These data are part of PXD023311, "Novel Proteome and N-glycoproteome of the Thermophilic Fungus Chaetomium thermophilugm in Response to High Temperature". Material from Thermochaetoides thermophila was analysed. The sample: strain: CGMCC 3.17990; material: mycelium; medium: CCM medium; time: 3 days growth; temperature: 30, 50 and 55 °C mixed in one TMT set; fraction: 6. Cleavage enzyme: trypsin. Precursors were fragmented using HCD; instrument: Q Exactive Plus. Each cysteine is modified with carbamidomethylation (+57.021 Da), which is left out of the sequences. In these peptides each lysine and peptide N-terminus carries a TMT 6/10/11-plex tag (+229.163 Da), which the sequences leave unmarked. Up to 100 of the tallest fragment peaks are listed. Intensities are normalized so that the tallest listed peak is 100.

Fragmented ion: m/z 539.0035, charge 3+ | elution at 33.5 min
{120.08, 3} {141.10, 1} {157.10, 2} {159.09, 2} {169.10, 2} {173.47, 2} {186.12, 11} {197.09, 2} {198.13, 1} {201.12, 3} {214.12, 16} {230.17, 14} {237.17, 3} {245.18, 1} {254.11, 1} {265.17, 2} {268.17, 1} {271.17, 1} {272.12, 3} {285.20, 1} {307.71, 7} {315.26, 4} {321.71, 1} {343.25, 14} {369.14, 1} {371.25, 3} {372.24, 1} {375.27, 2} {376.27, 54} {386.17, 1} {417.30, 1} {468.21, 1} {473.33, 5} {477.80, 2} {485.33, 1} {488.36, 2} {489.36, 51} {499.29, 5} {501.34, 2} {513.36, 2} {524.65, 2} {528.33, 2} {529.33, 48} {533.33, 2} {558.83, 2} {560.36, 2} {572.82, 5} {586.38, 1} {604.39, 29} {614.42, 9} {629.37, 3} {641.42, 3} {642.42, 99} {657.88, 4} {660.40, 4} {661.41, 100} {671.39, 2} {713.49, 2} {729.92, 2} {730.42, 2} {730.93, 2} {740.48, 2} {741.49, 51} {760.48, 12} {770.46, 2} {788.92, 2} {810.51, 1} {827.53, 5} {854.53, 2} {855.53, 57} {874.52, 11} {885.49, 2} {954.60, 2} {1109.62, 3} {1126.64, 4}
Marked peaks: y1+ +K (376.27); y2+ +L (489.36); y2++ (245.18); y3+ +D (604.39); y4+ +G (661.41); y5+ +V (760.48); y6+ +N (874.52); b1+ +I (343.25); b2+ +W (529.33); b3+ +I (642.42); b4+ +V (741.49); b5+ +N (855.53); b6+ +V (954.60); b8+ +GD (1126.64); y3-H2O+ (586.38); b8-NH3+ (1109.62); a1+ (315.26); a2+ (501.34); a3+ (614.42); a4+ (713.49); a5+ (827.53); parent-NH3+++ (533.33); int VG (157.10); int VN-CO (186.12); int VN (214.12); int VGD (272.12); int NVGD (386.17); imm. W (159.09); intact tag (230.17)
Sequence: IWIVNVGDLK [99%]
Modified residues: only the fixed ones
Chemical formula: C71[13C]8H129N15[15N]2O18
Calculated mass: 1613.9911 Da
Matched intensity: 86%
Bond coverage: 9 of 9
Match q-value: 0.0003
From protein: Gylcosyl hydrolase 115 C-terminal domain-containing protein (CTHT_0018210, G0S2R7)
Protein positions: 497-506
Taxon: Chaetomium thermophilum